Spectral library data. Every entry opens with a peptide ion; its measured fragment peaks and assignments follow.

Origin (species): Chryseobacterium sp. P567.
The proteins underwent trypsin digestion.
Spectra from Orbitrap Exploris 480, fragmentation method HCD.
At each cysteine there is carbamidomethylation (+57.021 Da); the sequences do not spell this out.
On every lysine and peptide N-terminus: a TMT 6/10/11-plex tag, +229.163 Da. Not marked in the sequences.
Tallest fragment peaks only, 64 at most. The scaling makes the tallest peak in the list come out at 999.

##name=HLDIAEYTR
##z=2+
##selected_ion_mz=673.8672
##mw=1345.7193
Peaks
110.071,115 Imm-H
112.087,61 Imm-R-17
116.070,55
136.076,285 Imm-Y
144.077,52
155.126,69
156.123,59
157.133,59
158.092,115 y1-17
173.149,135
175.119,497 y1
175.156,92
186.153,57
188.160,71
202.078,96
221.128,84
230.170,999 tag ion
249.123,131
259.140,163 y2-17
265.118,59 int(YT)
276.167,72 y2
298.174,96
339.234,194 a1
340.718,61
354.716,143 b4^2
358.229,71
362.207,52
367.229,462 b1
376.276,99
390.234,146 b5^2
422.204,104 y3-17
439.230,312 y3
454.755,114 b6^2
480.313,156 b2
568.272,49 y4
592.351,65
595.340,859 b3
602.345,96
624.943,64
639.309,119 y5
640.886,58
641.386,74
641.888,219
651.853,58
664.862,101 parent-18^2
708.426,190 b4
752.393,935 y6
779.460,249 b5
786.430,56
850.394,41 y7-17
867.419,287 y7
880.506,80 a6
887.477,85
908.502,472 b6
980.503,562 y8
1071.566,118 b7
1117.562,349
1171.573,57
1172.582,113
1174.583,106
1188.598,191
1189.598,407
1190.601,488
1192.606,673
Estimated probability: 0.99

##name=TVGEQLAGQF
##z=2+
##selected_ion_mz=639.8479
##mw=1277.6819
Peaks
110.071,70
120.081,88 Imm-F
136.076,17
141.066,21
146.092,27
152.034,18
157.133,12 int(LA-28)
166.086,73 y1
169.061,86 int(GE-18)
185.128,27 int(LA)
186.087,181 int(GQ)
187.071,41 int(GE)
197.128,16
202.078,62
230.170,98 tag ion
231.113,53
240.098,13 int(EQ-18)
242.150,12 int(QL)
257.124,44 int(AGQ)
258.109,12 int(EQ)
276.134,124 y2-18
277.118,215 y2-17
288.134,13
294.145,25 y2
297.118,15 int(GEQ-18)
308.679,82
315.129,11 int(GEQ)
316.131,13
317.113,28
317.192,51
331.218,64 b1
334.139,67 y3-17
343.254,13
351.166,12 y3
363.703,13
372.708,91
376.276,32
402.291,15 a2
404.746,12
429.251,30
430.286,150 b2
469.267,15
487.308,123 b3
533.790,20
588.356,48 a4
602.361,12
607.900,27
616.350,350 b4
633.377,81
671.428,22
716.414,122 a5
726.400,27 b5-18
743.405,14
744.408,999 b5
812.472,12
829.497,84 a6
840.466,20 b6-17
857.492,302 b6
900.532,26 a7
928.528,151 b7
985.551,81 b8
1120.612,24
1121.613,48
1124.620,20
Estimated probability: 0.99